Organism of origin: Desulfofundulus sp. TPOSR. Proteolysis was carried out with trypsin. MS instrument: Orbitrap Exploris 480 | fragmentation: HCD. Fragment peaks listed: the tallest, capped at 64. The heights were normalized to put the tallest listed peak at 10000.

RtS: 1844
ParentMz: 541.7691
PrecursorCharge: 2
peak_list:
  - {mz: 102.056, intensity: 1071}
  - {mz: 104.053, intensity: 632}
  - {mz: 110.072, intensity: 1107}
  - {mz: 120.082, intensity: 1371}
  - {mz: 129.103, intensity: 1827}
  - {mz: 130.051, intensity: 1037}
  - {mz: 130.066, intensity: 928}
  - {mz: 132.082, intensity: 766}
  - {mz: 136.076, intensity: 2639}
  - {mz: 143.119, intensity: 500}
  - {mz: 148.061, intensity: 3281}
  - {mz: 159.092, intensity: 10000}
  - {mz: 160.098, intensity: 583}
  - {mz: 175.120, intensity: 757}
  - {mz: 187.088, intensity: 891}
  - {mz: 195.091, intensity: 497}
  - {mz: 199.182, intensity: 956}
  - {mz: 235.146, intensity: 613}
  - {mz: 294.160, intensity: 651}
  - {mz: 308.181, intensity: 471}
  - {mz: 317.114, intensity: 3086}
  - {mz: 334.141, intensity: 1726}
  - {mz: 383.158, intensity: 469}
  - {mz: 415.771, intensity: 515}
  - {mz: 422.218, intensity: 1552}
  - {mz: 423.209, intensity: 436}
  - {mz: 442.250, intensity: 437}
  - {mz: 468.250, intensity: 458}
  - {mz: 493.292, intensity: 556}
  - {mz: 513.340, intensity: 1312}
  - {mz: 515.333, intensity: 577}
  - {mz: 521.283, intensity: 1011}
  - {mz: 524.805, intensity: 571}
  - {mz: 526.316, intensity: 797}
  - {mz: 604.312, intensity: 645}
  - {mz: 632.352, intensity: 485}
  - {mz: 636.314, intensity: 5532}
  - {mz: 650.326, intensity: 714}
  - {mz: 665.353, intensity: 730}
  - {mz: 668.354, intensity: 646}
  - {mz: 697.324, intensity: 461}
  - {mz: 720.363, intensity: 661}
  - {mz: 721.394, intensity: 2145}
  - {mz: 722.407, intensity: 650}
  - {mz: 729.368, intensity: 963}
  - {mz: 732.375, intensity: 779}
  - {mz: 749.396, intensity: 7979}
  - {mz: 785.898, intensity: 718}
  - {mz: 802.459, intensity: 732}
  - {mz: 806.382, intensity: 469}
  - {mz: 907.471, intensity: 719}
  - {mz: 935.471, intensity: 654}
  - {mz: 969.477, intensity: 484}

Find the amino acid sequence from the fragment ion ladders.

The neutral mass is 1081.524 Da for the 2+ precursor at m/z 541.7691.

The b ions, taken from the N-terminus, build up from a proton (1.007):
b2 195.091: +194.084 = perhaps G + H (order unknown)
b3 294.160: +99.069 = V
b4 422.218: +128.058 = Q
b5 521.283: +99.065 = V
b6 636.314: +115.031 = D
b7 749.396: +113.082 = L/I
b8 935.471: +186.075 = W
Taking water and the last b ion from MH+ leaves 129.05 = E

Partial sequence: [gap 194.084]VQVDLWE. L = Leu or Ile.

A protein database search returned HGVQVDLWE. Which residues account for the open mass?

- HG: calculated 194.080, observed 194.084
Peptide mass: 1081.519 Da (calculated).

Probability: 0.99
Identified fragments:
* 148.061 = y1
* 334.141 = y2
* 195.091 = b2
* 294.160 = b3
* 422.218 = b4
* 521.283 = b5
* 636.314 = b6
* 749.396 = b7
* 935.471 = b8
* 130.051 = y1-H2O
* 732.375 = b7-NH3
* 493.292 = a5
* 102.056 = imm(E)
* 110.072 = imm(H)
* 159.092 = imm(W)
* 160.098 = imm(W) 13C